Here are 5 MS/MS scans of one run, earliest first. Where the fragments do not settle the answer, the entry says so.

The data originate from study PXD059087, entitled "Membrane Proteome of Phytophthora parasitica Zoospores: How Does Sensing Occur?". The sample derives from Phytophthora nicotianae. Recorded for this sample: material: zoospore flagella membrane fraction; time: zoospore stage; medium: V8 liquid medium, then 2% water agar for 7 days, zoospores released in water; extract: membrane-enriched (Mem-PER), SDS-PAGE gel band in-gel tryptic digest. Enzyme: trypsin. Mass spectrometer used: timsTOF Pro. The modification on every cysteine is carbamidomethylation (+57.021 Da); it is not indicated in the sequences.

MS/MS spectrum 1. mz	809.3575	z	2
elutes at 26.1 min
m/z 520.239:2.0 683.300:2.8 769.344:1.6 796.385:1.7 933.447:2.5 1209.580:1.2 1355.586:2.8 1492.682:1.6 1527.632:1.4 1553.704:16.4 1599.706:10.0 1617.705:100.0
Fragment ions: 520.239: y5 | 683.300: y6 | 796.385: y7 | 933.447: y8 | 1617.705: parent
Peptide call: M(ox)DFFQHLYGDNSK, probability 0.90

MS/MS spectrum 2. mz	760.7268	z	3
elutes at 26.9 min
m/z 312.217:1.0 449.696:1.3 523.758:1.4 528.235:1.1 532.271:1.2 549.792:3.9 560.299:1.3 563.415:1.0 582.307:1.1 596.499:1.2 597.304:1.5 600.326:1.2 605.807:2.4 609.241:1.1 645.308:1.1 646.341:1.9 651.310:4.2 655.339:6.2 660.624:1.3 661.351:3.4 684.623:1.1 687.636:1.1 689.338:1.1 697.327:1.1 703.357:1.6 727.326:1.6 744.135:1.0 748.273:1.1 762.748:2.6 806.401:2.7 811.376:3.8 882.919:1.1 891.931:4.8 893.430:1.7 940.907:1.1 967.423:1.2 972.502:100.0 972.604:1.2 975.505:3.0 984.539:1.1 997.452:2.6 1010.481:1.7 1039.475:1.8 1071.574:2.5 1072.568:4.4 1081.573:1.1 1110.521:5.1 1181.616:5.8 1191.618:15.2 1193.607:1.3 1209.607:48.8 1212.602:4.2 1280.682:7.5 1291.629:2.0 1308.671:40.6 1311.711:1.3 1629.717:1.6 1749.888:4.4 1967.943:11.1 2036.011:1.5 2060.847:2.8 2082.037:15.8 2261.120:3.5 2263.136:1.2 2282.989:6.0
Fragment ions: 560.299: y5 | 661.351: y6 | 972.502: y9 | 1071.574: y10 | 600.326: y11(2+) | 806.401: y15(2+) | 891.931: y17(2+) | 2082.037: y19 | 1209.607: b11 | 1308.671: b12 | 703.357: b13(2+) | 1181.616: y11-18 | 882.919: y17-18(2+) | 532.271: b10-18(2+) | 1291.629: b12-17 | 1280.682: a12
Peptide call: VVIWGNHSSTQVPDVTNAEVK, probability 0.90

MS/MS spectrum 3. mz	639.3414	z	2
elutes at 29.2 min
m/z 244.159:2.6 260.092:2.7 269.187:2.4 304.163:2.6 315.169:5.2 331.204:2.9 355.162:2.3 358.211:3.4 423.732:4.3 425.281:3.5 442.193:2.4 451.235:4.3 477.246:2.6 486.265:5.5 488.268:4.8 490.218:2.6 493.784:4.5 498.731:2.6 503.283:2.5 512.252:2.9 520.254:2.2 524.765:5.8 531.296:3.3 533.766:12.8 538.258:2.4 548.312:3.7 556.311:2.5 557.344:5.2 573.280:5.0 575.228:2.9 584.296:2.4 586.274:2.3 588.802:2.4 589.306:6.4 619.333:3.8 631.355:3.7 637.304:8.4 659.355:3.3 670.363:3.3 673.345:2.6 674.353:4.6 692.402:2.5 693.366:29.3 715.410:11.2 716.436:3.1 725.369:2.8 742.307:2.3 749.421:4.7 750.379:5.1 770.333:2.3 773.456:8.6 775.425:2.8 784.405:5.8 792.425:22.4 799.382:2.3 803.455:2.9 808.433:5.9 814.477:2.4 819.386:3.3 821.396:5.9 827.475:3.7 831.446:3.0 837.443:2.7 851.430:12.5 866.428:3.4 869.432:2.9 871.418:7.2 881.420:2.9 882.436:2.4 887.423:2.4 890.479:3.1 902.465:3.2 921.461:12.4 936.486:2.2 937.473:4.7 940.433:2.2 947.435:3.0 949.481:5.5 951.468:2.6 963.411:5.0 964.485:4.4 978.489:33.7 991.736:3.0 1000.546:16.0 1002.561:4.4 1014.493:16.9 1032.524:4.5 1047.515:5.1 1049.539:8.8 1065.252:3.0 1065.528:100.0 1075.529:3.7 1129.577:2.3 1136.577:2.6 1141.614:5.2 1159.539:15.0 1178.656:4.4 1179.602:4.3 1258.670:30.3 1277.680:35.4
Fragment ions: 304.163: y2 | 451.235: y3 | 693.366: y5 | 792.425: y6 | 921.461: y7 | 978.489: y8 | 1065.528: y9 | 486.265: b5 | 1047.515: y9-18 | 1277.680: parent
Peptide call: VLSGEVLEFER, probability 0.99

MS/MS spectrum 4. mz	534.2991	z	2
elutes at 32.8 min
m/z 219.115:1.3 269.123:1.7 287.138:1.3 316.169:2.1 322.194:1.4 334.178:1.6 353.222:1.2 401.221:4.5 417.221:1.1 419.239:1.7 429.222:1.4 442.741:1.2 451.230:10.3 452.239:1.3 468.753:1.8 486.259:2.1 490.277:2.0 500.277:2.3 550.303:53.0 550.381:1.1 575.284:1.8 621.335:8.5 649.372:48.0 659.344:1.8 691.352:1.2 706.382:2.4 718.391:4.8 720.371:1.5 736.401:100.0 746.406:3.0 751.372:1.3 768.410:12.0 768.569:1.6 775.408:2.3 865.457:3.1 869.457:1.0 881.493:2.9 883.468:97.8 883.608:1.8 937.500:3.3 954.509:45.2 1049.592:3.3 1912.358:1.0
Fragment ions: 451.230: y3 | 550.303: y4 | 649.372: y5 | 736.401: y6 | 883.468: y7 | 954.509: y8 | 287.138: y2-17 | 718.391: y6-18 | 865.457: y7-18 | 468.753: y8-18(2+) | 401.221: b4-18 | 500.277: b5-18 | 219.115: int AF | 316.169: int FSV-18 | 334.178: int FSV
Peptide call: LAFSVVFER, probability 0.99

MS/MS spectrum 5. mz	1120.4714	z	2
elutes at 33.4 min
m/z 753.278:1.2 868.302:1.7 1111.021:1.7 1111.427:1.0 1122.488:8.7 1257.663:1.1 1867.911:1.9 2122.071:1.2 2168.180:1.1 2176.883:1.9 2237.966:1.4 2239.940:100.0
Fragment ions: 753.278: b6 | 868.302: b7
Peptide call: M(ox)NMCSLDFADETYDAVVDK, probability 0.30 or MNM(ox)CSLDFADETYDAVVDK, probability 0.25
The fragments leave the site open.